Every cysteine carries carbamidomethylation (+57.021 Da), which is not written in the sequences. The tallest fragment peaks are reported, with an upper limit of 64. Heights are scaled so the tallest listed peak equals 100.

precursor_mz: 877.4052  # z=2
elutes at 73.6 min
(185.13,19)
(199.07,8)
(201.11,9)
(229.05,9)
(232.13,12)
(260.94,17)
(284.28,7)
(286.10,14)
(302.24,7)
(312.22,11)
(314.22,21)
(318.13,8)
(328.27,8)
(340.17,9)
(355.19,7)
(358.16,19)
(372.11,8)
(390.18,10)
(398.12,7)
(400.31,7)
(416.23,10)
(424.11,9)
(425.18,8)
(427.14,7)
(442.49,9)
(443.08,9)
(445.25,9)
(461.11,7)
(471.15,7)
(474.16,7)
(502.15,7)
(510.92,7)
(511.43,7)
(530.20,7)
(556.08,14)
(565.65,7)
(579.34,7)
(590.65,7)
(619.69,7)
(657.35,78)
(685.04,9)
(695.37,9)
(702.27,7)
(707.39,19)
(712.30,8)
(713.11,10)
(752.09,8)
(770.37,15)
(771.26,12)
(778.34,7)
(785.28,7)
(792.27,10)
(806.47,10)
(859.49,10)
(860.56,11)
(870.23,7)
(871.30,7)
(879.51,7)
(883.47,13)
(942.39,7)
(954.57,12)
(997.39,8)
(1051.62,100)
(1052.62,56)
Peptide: ESPEGDSFVVPAYGSGR
Reliability: fairly high
Alternative assignments: nothing close
Modifications: none
Formula: C76H112N20O28
Error: +0.2 ppm
Backbone bonds with an ion: 6 of 16
Neutral mass: 1752.796 Da
Order not shown by the fragments: E1-P3, G5-S7, F8-V9, P11-S15, G16-R17
Fragment matches: 232.13 is y2; 707.39 is y7; 806.47 is y8; 1052.62 is y10; 314.22 is b3; 443.08 is b4; 702.27 is b7; 302.24 is y3-17; 358.16 is y4-18; 199.07 is b2-18; 286.10 is a3

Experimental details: Material from Mus musculus was analysed. Digestion: trypsin. Spectra were acquired by HCD fragmentation; the instrument was Orbitrap Eclipse. Fragments were measured at unit resolution, so match them within 0.5 m/z.